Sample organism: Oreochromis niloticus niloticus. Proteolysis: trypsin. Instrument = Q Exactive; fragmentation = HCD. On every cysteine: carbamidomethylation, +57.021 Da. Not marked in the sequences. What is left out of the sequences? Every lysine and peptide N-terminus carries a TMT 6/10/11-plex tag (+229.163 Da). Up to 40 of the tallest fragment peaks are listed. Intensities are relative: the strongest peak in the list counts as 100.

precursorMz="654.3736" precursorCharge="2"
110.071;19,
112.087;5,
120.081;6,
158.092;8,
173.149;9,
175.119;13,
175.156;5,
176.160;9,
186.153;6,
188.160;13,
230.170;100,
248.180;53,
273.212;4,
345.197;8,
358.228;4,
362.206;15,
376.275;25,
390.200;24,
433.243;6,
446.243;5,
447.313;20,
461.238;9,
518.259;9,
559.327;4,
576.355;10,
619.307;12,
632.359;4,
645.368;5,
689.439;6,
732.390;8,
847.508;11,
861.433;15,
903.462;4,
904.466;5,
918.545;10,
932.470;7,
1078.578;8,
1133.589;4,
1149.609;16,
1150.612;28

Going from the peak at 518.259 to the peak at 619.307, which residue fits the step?
Gap of 101.048 observed, consistent with residue mass 101.048 for threonine (T).

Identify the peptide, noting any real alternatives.
CAGTLEAK (prob. 0.99)

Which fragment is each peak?
230.170 is whole tag, 362.206 is a1, 376.275 is y1, 390.200 is b1, 433.243 is a2, 447.313 is y2, 461.238 is b2, 518.259 is b3, 559.327 is y3-NH3, 576.355 is y3, 619.307 is b4, 645.368 is precursor-H2O 2+, 689.439 is y4, 732.390 is b5, 847.508 is y6, 861.433 is b6, 918.545 is y7, 932.470 is b7

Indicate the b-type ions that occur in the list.
b1, b2, b3, b4, b5, b6 and b7.